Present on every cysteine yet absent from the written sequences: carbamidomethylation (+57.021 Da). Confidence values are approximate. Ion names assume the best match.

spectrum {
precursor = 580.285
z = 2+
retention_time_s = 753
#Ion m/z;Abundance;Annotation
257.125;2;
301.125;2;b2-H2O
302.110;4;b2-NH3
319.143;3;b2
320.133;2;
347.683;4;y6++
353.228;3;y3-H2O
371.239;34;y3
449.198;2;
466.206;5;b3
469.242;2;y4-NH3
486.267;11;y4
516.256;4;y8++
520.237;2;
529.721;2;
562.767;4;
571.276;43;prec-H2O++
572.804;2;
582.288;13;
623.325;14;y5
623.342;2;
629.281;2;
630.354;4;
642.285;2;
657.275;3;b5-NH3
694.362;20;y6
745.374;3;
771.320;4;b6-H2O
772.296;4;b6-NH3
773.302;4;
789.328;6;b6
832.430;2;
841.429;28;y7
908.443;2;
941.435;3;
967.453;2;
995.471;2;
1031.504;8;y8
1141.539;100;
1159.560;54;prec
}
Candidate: QW(kyn)FAHDPVR [90%]
Modified residues: oxidation to kynurenine on W2 | Molecular formula: C53H74N16O14 | Monoisotopic mass: 1158.5570 Da | Share of listed intensity explained: 62% | Cleavages seen: 6 of 8 | Precursor neutral mass: 1158.555 Da

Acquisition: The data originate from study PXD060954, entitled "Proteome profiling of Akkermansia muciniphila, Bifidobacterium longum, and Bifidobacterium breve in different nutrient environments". Sample source (organism): Akkermansia muciniphila ATCC BAA-835. Conditions of this sample: strain: ATCC BAA-835; treatment: monoculture; medium: BHI base medium; material: cell pellet; time: 24 h. The peptides come from proteins digested with trypsin. Run on timsTOF Pro.